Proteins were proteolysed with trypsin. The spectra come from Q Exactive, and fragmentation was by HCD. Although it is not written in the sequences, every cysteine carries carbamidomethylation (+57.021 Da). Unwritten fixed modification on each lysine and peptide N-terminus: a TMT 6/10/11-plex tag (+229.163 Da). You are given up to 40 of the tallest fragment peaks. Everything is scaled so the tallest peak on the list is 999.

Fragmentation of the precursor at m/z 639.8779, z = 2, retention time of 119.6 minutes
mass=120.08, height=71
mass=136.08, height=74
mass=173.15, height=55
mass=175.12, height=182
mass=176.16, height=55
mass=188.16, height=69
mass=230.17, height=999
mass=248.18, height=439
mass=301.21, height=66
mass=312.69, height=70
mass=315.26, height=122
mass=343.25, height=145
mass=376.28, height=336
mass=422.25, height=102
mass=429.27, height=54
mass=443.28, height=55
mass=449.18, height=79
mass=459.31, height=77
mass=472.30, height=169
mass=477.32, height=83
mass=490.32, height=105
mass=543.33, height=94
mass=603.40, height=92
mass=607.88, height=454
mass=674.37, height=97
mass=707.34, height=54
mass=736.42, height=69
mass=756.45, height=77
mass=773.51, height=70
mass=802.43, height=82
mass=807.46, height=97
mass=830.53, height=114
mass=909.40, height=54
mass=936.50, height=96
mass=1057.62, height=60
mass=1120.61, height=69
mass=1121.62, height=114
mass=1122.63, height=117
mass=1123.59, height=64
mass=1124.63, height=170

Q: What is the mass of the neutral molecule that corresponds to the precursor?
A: Result 1277.741 Da; calc: (m/z − 1.00728) × 2.

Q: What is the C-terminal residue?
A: It is lysine (K).

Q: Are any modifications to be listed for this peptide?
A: No, none.

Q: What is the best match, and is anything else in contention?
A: LEAMQTK
ID confidence: 0.99
Lower-ranked matches: none found

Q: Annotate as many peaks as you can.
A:
  376.28 y1
  477.32 y2
  736.42 y4
  807.46 y5
  936.50 y6
  343.25 b1
  472.30 b2
  543.33 b3
  674.37 b4
  802.43 b5
  459.31 y2-H2O
  315.26 a1
  230.17 cleaved tag

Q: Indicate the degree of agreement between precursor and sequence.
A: Theory gives m/z 639.8782; the error is then -0.5 ppm.

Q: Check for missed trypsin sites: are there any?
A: None were missed.

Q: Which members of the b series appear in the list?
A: b1, b2, b3, b4 and b5.